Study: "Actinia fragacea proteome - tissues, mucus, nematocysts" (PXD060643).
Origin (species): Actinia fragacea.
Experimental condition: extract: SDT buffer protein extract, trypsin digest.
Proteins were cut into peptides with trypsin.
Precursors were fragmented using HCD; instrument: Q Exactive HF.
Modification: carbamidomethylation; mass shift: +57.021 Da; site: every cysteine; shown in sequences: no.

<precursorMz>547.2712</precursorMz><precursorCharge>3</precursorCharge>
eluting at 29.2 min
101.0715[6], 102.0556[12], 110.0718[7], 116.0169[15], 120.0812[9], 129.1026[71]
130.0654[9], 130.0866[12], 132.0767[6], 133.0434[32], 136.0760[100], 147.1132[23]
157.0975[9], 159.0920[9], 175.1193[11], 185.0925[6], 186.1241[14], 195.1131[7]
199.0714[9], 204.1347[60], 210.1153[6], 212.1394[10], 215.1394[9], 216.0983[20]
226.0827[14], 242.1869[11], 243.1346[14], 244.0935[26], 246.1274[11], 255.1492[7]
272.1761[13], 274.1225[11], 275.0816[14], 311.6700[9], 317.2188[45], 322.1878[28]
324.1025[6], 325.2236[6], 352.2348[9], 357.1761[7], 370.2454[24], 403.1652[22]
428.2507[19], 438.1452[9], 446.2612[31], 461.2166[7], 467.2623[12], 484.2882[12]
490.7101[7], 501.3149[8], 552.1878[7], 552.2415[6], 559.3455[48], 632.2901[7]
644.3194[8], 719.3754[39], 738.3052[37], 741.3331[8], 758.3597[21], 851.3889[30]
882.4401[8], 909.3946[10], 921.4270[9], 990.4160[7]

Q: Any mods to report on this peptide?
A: No modification to report.

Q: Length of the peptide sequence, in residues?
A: It contains 13 residues.

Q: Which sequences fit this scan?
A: KIQNCNYCLELGK
Assignment confidence: high

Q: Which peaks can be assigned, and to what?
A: Q immonium (101.0715) | E immonium (102.0556) | y1-H2O (129.1026) | y1-NH3 (130.0866) | C(cam) immonium (133.0434) | Y immonium (136.0760) | y1 (147.1132) | y2-H2O (186.1241) | y2 (204.1347) | internal LE-CO (215.1394) | b2 (242.1869) | internal LE (243.1346) | internal CL-CO (246.1274) | internal CL (274.1225) | internal NC (275.0816) | y3 (317.2188) | internal YC (324.1025) | b3-H2O (352.2348) | b3 (370.2454) | internal CLE (403.1652) | y4-H2O (428.2507) | internal CNY (438.1452) | y4 (446.2612) | b7 2+ (461.2166) | b4-NH3 (467.2623) | b4 (484.2882) | internal NCNY (552.1878) | y5 (559.3455) | b5 (644.3194) | y6 (719.3754) | b6-NH3 (741.3331) | b6 (758.3597) | y7 (882.4401) | b7 (921.4270)
Probably co-isolated: NELGEDDFR, 2+, precursor 547.74. Ions: y1 (175.1193) | b2 (244.0935) | y2 (322.1878) | b3 (357.1761) | y4 (552.2415) | y6 (738.3052) | y7 (851.3889)